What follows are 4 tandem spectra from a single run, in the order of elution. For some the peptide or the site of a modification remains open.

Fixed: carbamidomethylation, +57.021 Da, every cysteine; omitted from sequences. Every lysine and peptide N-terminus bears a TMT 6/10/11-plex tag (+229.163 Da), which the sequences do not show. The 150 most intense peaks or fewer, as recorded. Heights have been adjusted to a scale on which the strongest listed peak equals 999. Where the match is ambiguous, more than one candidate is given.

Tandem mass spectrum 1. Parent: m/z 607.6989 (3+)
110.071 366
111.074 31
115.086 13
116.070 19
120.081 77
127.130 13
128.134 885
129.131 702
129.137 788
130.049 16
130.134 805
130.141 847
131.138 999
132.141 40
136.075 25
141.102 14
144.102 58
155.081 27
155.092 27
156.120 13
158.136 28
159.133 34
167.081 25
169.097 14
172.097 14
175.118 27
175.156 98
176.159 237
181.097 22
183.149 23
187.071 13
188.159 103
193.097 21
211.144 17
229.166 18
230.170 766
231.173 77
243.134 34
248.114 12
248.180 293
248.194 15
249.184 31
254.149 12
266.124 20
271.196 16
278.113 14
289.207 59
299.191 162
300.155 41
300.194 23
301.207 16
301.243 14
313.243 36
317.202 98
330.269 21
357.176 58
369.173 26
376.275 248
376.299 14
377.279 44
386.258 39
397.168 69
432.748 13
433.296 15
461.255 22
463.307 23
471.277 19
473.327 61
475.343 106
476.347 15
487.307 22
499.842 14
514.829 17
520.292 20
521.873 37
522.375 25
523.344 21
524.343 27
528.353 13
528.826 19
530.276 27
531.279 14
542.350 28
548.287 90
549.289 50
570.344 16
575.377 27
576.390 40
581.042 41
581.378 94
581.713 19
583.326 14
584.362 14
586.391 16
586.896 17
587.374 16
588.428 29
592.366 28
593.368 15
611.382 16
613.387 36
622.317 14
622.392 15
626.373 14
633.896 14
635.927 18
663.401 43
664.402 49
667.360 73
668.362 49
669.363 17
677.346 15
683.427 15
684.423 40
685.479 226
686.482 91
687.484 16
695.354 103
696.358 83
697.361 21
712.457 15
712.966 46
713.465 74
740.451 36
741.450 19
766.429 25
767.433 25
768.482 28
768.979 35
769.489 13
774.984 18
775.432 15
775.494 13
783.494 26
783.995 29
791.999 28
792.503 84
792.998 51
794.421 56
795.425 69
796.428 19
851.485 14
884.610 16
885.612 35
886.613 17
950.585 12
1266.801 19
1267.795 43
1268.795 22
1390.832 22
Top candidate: S[Phospho]PGVEKPIVK
Posterior probability: 90%
Modifications: phosphorylation on S1
Molecular formula: C72[13C]12H145N15[15N]3O23P
Explained intensity: 60%
Bonds covered: 8 of 9
Peak identities:
y1 +K	376.275
y2 +V	475.343
y3 +I	588.428
y4 +P	685.479
y5^2 +K	521.873
y6^2 +E	586.391
y7^2 +V	635.927
y9^2 +PG	712.966
b1 +S[Phospho]	397.168
a1	369.173
cleaved tag	230.170
reporter ion	127.130
reporter ion	128.134
reporter ion	129.131
reporter ion	129.137
reporter ion	130.134
reporter ion	130.141
reporter ion	131.138
reporter ion 13C	132.141
cleaved tag 13C	231.173
y1 13C	377.279
y2 13C	476.347
y5^2 13C	522.375
y6^2 13C	586.896
y4 13C	686.482
y4 13C2	687.484
y9^2 13C	713.465

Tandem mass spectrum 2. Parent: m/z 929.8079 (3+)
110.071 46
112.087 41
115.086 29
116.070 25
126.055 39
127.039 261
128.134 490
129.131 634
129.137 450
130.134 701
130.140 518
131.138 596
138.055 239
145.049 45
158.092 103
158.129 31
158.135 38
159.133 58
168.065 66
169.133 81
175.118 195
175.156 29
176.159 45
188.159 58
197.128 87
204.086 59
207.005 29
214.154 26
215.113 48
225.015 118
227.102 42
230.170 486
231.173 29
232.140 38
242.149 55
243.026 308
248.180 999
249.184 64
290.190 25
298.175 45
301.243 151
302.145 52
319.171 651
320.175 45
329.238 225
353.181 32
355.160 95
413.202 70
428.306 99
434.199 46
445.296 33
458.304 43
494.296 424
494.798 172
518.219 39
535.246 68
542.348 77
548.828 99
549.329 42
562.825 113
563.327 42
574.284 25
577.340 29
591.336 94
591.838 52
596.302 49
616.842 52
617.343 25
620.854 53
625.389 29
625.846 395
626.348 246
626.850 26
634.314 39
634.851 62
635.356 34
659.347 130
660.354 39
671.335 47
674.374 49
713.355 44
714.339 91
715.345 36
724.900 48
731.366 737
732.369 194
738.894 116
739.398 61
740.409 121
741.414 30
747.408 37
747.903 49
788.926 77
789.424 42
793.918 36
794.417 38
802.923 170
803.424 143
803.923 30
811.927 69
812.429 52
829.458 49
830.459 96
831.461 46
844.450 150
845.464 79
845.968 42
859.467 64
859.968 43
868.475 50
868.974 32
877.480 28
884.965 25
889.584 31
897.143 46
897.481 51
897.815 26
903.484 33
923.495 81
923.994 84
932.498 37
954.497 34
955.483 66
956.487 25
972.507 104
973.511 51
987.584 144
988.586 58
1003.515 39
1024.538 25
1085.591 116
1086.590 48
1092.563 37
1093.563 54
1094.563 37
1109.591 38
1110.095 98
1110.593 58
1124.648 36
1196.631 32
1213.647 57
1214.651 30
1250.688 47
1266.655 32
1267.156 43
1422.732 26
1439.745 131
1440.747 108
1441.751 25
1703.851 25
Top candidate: ARVVNTDHGS[Phospho]PEQLQIPVTDSGR selected as M+2
Posterior probability: 65%
Runners-up: ARVVNT[Phospho]DHGSPEQLQIPVTDSGR selected as M+2 [35%]
The doubt is over which residue is modified.
Peak identities under the best match:
y1 +R	175.118
y2 +G	232.140
y3 +S	319.171
y4 +D	434.199
y5 +T	535.246
y6 +V	634.314
y7 +P	731.366
y8 +I	844.450
y9 +Q	972.507
y10 +L	1085.591
y11 +Q	1213.647
y13 +PE	1439.745
y1-NH3	158.092
y2-NH3	215.113
y3-NH3	302.145
y5-NH3	518.219
y7-H2O	713.355
y7-NH3	714.339
y9-H2O	954.497
y9-NH3	955.483
y11-NH3	1196.631
int(PVT)	298.175
int(PEQ)	355.160
int(PVTD)	413.202
int(PEQLQ)	596.302
imm H	110.071
imm R-NH3	112.087
cleaved tag	230.170
reporter ion	128.134
reporter ion	129.131
reporter ion	129.137
reporter ion	130.134
reporter ion	130.140
reporter ion	131.138
cleaved tag 13C	231.173
y3 13C	320.175
y7-NH3 13C	715.345
y7 13C	732.369
y9-NH3 13C	956.487
y9 13C	973.511
y10 13C	1086.590
y11 13C	1214.651
y13 13C	1440.747
y13 13C2	1441.751

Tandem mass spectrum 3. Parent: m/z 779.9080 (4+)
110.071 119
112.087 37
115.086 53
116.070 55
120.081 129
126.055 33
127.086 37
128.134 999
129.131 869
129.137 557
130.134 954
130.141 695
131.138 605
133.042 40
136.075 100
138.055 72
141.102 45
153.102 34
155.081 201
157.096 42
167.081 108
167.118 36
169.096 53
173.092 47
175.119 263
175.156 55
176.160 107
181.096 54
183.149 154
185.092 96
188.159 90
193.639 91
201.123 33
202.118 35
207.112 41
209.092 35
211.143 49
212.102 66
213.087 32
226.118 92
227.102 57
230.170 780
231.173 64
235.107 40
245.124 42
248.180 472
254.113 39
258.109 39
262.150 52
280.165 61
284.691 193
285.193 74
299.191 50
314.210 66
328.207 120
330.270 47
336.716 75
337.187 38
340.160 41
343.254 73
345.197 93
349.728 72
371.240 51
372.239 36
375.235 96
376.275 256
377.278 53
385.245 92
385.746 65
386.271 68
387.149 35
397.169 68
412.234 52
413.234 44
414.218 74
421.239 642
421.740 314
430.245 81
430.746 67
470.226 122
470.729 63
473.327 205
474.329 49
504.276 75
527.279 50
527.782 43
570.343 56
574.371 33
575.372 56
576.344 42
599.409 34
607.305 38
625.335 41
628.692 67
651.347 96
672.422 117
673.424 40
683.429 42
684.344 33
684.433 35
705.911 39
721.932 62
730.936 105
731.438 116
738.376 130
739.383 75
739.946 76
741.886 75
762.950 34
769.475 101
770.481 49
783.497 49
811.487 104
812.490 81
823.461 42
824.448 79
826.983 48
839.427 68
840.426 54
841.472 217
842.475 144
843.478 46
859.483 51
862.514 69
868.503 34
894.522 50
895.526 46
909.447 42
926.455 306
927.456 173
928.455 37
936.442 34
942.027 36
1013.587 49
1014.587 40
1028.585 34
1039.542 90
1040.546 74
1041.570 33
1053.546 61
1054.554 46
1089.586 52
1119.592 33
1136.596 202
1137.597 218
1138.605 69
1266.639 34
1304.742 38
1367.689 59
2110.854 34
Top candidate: RIS[Phospho]SADPDKLQTEPLSTSFEISR selected as M+1
Posterior probability: 90%
Runners-up: RISS[Phospho]ADPDKLQTEPLSTSFEISR selected as M+1 [10%]
The doubt is over which residue is modified.
Modifications: phosphorylation on S3
Molecular formula: C126[13C]8H222N33[15N]2O47P
Explained intensity: 61%
Bonds covered: 12 of 22
Peak identities under the best match:
y1 +R	175.119
y2 +S	262.150
y3 +I	375.235
y4 +E	504.276
y5 +F	651.347
y6 +S	738.376
y7 +T	839.427
y8 +S	926.455
y9 +L	1039.542
y10 +P	1136.596
b1 +R	386.271
b1^2	193.639
b6^2	470.226
y2-NH3	245.124
y18-H2O^2	1137.597
b3-H3PO4^2	284.691
b4-H3PO4^2	328.207
b6-H3PO4	841.472
b6-H3PO4^2	421.239
b8-H3PO4	1053.546
b8-H3PO4^2	527.279
b9-H3PO4^2	705.911
int(PDK)	570.343
int(KLQ)	599.409
int(PDKL)	683.429
int(PDKLQ)	811.487
imm R-NH3	112.087
imm F	120.081
cleaved tag	230.170
reporter ion	128.134
reporter ion	129.131
reporter ion	129.137
reporter ion	130.134
reporter ion	130.141
reporter ion	131.138
cleaved tag 13C	231.173
b3-H3PO4^2 13C	285.193
b6-H3PO4^2 13C	421.740
b6^2 13C	470.729
b8-H3PO4^2 13C	527.782
int(PDKL) 13C	684.433
y6 13C	739.383
int(PDKLQ) 13C	812.490
y7 13C	840.426
b6-H3PO4 13C	842.475
b6-H3PO4 13C2	843.478
y8 13C	927.456
y8 13C2	928.455
y9 13C	1040.546
b8-H3PO4 13C	1054.554

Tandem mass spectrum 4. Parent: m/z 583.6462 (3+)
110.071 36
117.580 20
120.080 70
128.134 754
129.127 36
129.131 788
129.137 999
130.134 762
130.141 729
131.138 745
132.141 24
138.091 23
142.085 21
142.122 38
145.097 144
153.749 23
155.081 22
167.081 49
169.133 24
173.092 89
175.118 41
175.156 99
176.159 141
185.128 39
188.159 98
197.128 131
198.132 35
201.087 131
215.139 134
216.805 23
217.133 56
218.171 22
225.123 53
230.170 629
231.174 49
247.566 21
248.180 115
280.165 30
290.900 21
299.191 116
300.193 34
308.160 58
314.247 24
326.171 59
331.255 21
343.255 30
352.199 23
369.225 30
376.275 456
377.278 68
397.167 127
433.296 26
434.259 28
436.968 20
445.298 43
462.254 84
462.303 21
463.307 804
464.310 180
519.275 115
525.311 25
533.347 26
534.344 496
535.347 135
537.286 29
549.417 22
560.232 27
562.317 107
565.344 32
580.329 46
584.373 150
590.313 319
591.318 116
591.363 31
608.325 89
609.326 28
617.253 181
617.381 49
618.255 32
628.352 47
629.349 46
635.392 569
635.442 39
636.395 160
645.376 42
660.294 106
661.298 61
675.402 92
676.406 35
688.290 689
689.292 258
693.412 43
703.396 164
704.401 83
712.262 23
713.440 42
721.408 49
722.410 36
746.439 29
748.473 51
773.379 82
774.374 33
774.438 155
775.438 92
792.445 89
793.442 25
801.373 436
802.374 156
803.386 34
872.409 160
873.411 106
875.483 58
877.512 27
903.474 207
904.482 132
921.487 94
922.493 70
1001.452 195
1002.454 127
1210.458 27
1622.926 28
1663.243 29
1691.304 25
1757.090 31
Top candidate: S[Phospho]YGALAEITASK
Posterior probability: 99%
Modifications: phosphorylation on S1
Molecular formula: C69[13C]8H128N15[15N]2O26P
Explained intensity: 81%
Bonds covered: 11 of 11
Specificity: one end was not made by the enzyme
Peak identities:
y1 +K	376.275
y2 +S	463.307
y3 +A	534.344
y4 +T	635.392
y5 +I	748.473
y6 +E	877.512
b1 +S[Phospho]	397.167
b2 +Y	560.232
b3 +G	617.253
b4 +A	688.290
b5 +L	801.373
b6 +A	872.409
b7 +E	1001.452
y2-H2O	445.298
y4-H2O	617.381
b2-H3PO4	462.254
b3-H3PO4	519.275
b4-H3PO4	590.313
b5-H3PO4	703.396
b6-H3PO4	774.438
b7-H3PO4	903.474
a4	660.294
a5	773.379
int(TA-CO)	145.097
int(TA-H2O)	155.081
int(TA)	173.092
int(AL)	185.128
int(IT-H2O)	197.128
int(AE)	201.087
int(IT)	215.139
cleaved tag	230.170
reporter ion	128.134
reporter ion	129.127
reporter ion	129.131
reporter ion	129.137
reporter ion	130.134
reporter ion	130.141
reporter ion	131.138
reporter ion 13C	132.141
int(IT-H2O) 13C	198.132
cleaved tag 13C	231.174
y1 13C	377.278
y2 13C	464.310
y3 13C	535.347
b4-H3PO4 13C	591.318
b3 13C	618.255
y4 13C	636.395
a4 13C	661.298
b4 13C	689.292
b5-H3PO4 13C	704.401
b6-H3PO4 13C	775.438
b5 13C	802.374
b6 13C	873.411
b7-H3PO4 13C	904.482
b7 13C	1002.454

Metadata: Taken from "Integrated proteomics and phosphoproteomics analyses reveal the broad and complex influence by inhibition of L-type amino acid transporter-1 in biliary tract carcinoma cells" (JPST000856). Species of origin: Homo sapiens. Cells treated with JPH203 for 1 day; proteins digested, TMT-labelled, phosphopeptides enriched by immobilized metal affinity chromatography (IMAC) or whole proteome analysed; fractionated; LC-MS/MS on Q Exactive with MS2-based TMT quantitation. Sample details: strain: KKU-213; material: biliary tract cancer cells; extract: IMAC phosphopeptide enrichment. Enzyme: trypsin. The experiment used Q Exactive as its mass spectrometer.